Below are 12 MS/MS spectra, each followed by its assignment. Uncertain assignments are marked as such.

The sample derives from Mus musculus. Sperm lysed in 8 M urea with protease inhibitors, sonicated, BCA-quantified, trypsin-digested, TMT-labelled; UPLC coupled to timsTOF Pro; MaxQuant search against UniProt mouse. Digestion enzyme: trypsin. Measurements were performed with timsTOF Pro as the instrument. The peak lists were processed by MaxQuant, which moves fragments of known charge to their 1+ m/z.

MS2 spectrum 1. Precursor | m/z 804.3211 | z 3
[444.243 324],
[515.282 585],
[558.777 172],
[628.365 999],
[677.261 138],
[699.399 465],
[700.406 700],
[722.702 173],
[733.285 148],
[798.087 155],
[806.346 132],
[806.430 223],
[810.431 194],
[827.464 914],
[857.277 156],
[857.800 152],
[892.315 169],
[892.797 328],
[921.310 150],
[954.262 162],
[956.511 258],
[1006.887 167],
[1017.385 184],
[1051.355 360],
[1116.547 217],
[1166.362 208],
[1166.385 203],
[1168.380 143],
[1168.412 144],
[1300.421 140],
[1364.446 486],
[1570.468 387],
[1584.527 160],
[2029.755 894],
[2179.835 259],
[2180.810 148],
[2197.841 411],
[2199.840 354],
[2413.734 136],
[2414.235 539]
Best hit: AAAPAPEEEM(+15.99)DEC(+57.02)EQALAAEPK and a calcium ion in place of two protons (+37.947 Da), position not fixed by the fragments
Match probability: 55%
Not ruled out: AAAPAP(+15.99)EEEMDEC(+57.02)EQALAAEPK, carrying a calcium ion in place of two protons (+37.947 Da) at an undetermined site (20%); AAAP(+15.99)APEEEMDEC(+57.02)EQALAAEPK plus a calcium ion in place of two protons (+37.947 Da), site not determined (15%)
The site of the modification is ambiguous.
Neutral mass: 2409.941 Da
Interpreted peaks under the best match: y4 (444.243), y5 (515.282), y10^2 (558.777), y6 (628.365), y7 (699.399), y19^3 (733.285), y8-NH3 (810.431), y8 (827.464), y9 (956.511), y17-NH3^2 (1006.887), b10 (1051.355), y10 (1116.547), b11 (1166.385), b14 (1584.527), y17 (2029.755), y19-H2O (2179.835), y19-NH3 (2180.810), y19 (2197.841)

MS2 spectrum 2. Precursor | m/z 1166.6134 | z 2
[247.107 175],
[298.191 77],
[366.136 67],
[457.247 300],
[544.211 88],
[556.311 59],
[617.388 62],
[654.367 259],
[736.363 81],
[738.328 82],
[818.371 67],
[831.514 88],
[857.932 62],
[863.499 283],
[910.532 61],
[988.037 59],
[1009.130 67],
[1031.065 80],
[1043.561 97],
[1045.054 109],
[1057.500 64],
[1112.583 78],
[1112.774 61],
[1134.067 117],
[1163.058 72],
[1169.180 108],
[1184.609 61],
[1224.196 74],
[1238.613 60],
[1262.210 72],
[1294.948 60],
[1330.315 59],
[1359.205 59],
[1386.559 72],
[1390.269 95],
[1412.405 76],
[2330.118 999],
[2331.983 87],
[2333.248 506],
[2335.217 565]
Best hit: YAHMVDVGQVGVNVPIPVPLPM
Match probability: 60%
Neutral mass: 2331.212 Da
Interpreted peaks: y2 (247.107), y4 (457.247), y5 (556.311), y8 (863.499), b20^2 (1043.561), b12-H2O (1238.613)

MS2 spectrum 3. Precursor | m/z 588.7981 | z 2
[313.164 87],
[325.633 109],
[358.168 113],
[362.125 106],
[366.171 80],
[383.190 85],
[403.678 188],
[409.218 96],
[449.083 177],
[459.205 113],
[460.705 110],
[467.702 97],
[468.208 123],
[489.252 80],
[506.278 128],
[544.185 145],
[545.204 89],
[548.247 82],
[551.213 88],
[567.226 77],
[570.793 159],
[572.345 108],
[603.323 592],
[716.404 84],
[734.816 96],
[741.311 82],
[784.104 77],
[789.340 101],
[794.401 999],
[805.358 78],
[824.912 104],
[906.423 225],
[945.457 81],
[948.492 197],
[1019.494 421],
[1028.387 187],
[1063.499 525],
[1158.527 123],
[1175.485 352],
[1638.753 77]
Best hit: IDAT(-18.01)SASMLASK
Match probability: 35%
Neutral mass: 1175.582 Da
Interpreted peaks: b4 (383.190), b8-H2O (741.311), y8 (794.401), y10 (948.492), y11 (1063.499)

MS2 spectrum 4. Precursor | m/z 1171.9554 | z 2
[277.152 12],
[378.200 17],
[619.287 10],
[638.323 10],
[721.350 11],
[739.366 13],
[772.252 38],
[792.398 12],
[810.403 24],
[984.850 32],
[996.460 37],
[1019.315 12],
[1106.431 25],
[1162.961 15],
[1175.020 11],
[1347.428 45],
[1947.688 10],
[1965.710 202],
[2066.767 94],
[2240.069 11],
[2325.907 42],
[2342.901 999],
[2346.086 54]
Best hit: LYTPYTAGEPC(+57.02)ASC(+57.02)PDHC(+57.02)ED
Match probability: 90%
Molecular formula: C97H139N25O37S3; Neutral mass: 2341.896 Da; Termini: one end was not made by the enzyme; Order taken from the database: L1-Y2, P4-Y5, G8-E9, P10-A12, S13-C14, P15-D20
Interpreted peaks: b2 (277.152), b3 (378.200), b5 (638.323), b6-H2O (721.350), b6 (739.366), y6 (772.252), b7-H2O (792.398), b7 (810.403), b9 (996.460), y8 (1019.315), precursor-H2O^2 (1162.961), y11 (1347.428), y17-H2O (1947.688), y17 (1965.710), y18 (2066.767), precursor (2342.901)

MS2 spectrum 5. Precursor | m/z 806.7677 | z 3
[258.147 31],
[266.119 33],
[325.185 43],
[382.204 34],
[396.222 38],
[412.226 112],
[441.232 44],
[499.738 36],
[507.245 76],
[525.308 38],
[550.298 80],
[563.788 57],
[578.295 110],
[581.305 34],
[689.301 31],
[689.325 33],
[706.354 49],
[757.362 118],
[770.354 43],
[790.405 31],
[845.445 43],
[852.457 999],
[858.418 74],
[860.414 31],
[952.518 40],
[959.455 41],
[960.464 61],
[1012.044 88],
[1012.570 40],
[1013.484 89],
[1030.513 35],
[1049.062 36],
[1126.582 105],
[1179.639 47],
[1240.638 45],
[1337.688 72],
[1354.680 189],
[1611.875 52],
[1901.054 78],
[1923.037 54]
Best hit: (+26.02)-AGGLATTGDKDILDIVPTEIHQK
Match probability: 30%
Neutral mass: 2417.281 Da
Interpreted peaks: y2-NH3 (258.147), b4 (325.185), b5 (396.222), y3 (412.226), internal PTEI (441.232), b11^2 (507.245), y4 (525.308), b12^2 (563.788), y10-H2O^2 (581.305), b9 (770.354), y7 (852.457), y17-H2O^2 (952.518), y18^2 (1012.044), b11 (1013.484), b12 (1126.582), y10 (1179.639), b14 (1354.680)

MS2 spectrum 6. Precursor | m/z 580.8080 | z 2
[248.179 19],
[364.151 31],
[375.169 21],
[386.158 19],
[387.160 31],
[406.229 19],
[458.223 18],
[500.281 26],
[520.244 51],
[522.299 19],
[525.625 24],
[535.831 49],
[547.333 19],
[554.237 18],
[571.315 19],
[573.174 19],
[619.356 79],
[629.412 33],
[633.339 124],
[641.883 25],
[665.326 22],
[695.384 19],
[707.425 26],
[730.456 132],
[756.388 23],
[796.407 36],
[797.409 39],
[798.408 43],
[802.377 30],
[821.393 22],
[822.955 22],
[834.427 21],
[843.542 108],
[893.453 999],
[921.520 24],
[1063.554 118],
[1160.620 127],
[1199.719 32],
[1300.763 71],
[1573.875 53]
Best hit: PGLPYLDMVR
Match probability: 99%
Molecular formula: C53H85N13O14S; Neutral mass: 1159.601 Da; Order taken from the database: G2-L3, L6-D7, M8-R10
Interpreted peaks: y5 (633.339), b7 (756.388), y6 (796.407), y7 (893.453), y9 (1063.554)

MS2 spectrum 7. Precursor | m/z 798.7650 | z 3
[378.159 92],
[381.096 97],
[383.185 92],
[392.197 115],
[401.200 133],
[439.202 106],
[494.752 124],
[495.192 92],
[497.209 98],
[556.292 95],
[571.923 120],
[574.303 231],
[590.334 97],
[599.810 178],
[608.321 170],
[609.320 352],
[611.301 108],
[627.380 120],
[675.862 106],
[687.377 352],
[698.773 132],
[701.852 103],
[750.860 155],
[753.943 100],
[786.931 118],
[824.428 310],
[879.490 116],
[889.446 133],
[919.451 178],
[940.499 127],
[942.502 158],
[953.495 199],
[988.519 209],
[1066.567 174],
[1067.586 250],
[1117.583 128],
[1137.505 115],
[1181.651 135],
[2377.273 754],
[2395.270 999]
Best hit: no peptide assigned
Neutral mass: 2393.273 Da

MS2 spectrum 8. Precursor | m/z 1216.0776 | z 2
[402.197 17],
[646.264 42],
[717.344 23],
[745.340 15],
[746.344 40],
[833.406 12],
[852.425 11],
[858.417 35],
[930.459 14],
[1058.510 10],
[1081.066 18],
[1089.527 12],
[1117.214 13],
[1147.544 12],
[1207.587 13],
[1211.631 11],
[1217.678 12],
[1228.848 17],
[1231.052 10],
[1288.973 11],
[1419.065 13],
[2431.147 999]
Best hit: (+26.02)-IDFEDVIAEPEGTHSFDGIWK
Match probability: 40%
Neutral mass: 2430.141 Da
Interpreted peaks: b3 (402.197), b5 (646.264), a6 (717.344), b6 (745.340), y7 (852.425), b7 (858.417), b9 (1058.510), y10 (1147.544), precursor-NH3^2 (1207.587)

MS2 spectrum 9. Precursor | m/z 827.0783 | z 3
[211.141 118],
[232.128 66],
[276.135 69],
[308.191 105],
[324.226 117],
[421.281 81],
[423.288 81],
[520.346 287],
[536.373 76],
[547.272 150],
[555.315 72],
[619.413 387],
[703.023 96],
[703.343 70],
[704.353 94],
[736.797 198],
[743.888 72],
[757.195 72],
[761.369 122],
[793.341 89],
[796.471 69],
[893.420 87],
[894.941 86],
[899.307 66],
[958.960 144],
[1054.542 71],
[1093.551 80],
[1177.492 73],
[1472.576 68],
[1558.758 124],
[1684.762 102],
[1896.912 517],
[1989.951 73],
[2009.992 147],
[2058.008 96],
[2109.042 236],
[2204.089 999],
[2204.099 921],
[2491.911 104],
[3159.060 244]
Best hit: QFPPILVVLASAESEDDVEEAAK with a sodium ion in place of a proton (+21.982 Da); the site is not settled
Match probability: 40%
Neutral mass: 2478.213 Da
Interpreted peaks: b2 (276.135), internal PIL (324.226), internal PPIL (421.281), y5 (547.272), y20^3 (703.023), y14^2 (736.797), y7 (761.369), y15^2 (793.341), y21-H2O^2 (1093.551), y16 (1684.762), y18 (1896.912), y19 (2009.992), y21 (2204.099)

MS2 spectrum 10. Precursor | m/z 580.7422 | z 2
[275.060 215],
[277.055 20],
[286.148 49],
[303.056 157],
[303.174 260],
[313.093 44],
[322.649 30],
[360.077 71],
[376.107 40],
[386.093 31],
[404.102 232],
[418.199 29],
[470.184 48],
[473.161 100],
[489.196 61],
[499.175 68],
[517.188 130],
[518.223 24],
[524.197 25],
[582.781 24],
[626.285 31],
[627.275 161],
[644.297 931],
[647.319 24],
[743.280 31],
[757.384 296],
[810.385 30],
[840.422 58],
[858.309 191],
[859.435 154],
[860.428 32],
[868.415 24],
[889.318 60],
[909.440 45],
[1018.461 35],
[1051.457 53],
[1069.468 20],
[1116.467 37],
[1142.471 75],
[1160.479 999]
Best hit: C(+57.02)C(+57.02)T(-18.01)LPEDQR
Match probability: 90%
Molecular formula: C45H73N15O17S2; Neutral mass: 1159.470 Da; Order taken from the database: P5-E6, Q8-R9
Interpreted peaks: y2-NH3 (286.148), b2-H2O (303.056), y2 (303.174), y5^2 (322.649), a3 (376.107), b3-H2O (386.093), b3 (404.102), y3 (418.199), internal PEDQ (470.184), a4 (489.196), b4-H2O (499.175), b4 (517.188), y5-H2O (626.285), y5-NH3 (627.275), y5 (644.297), b6 (743.280), y6 (757.384), y7 (840.422), b7 (858.309), precursor (1160.479)

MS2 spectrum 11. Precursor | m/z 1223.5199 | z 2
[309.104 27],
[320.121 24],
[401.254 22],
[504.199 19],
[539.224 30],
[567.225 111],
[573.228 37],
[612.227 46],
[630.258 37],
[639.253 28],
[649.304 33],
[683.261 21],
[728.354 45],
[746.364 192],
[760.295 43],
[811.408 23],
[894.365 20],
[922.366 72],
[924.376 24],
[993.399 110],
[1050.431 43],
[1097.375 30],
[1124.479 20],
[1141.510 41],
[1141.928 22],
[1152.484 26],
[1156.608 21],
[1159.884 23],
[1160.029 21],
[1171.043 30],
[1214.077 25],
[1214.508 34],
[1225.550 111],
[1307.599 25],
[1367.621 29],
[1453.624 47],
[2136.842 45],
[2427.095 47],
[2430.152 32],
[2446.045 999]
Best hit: FYFN(+0.98)GEYAGFDEMQPTAESGGK
Match probability: 85%
Molecular formula: C110H148N24O38S; Neutral mass: 2445.025 Da; Order taken from the database: F1-N4, E6-Y7, F10-Q14, T16-K22
Interpreted peaks: internal FN(+0.98)G (320.121), b4 (573.228), b5 (630.258), y7 (649.304), y8-H2O (728.354), y8 (746.364), a7 (894.365), b7 (922.366), b8 (993.399), b9 (1050.431), precursor-H2O^2 (1214.508), y14 (1453.624)

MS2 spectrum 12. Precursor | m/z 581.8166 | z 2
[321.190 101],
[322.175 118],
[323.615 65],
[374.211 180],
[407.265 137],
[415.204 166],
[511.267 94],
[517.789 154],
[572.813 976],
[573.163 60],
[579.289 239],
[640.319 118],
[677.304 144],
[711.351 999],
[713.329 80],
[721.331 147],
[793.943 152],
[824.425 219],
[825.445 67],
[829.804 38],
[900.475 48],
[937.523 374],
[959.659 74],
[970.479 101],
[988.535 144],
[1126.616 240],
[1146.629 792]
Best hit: QPLIAEHQAR
Match probability: 99%
Molecular formula: C50H83N17O15; Neutral mass: 1161.619 Da; Termini: one end was not made by the enzyme; Order taken from the database: Q8-A9
Interpreted peaks: b3-H2O (321.190), b3-NH3 (322.175), y3 (374.211), y4 (511.267), y9^2 (517.789), precursor-H2O^2 (572.813), y5 (640.319), y6 (711.351), y7 (824.425), b8-NH3 (900.475), y8 (937.523), b9 (988.535)